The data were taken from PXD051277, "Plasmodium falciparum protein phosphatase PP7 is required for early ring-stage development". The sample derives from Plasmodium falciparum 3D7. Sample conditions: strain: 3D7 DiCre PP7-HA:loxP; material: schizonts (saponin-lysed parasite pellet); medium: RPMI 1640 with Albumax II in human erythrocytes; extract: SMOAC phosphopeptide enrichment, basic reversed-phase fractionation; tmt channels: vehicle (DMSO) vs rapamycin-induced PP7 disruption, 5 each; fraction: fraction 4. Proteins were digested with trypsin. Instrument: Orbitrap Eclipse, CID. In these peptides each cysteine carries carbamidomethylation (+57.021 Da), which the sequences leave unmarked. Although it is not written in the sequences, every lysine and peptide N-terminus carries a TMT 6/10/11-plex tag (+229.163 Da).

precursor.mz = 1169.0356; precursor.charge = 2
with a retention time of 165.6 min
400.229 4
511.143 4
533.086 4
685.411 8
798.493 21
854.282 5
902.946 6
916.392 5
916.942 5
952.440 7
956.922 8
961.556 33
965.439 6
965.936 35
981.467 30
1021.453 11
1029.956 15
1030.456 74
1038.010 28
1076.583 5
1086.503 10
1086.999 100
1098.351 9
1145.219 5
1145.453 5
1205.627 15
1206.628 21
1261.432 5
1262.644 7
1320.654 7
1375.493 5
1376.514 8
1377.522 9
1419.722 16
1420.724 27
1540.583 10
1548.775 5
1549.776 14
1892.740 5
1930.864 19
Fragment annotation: 1376.514 y11; 685.411 b4; 798.493 b5 +L; 961.556 b6 +Y; 1076.583 b7 +D; 1205.627 b8 +E; 1320.654 b9 +D; 1419.722 b10 +V; 1548.775 b11 +E; 1206.628 b8 M+1; 1377.522 y11 M+1; 1420.724 b10 M+1
Best match: IDLNLYDEDVES(+79.97)DVELF (very strong)
Elemental formula: C98[13C]4H155N19[15N]O40P; Precursor mass error: +0.6 ppm; Matched intensity: 28%; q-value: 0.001; Source protein: Eukaryotic peptide chain release factor subunit 1 (PF3D7_0212300, O96203); Species: Plasmodium falciparum; Order not shown by the fragments: I1-N4, S12-F17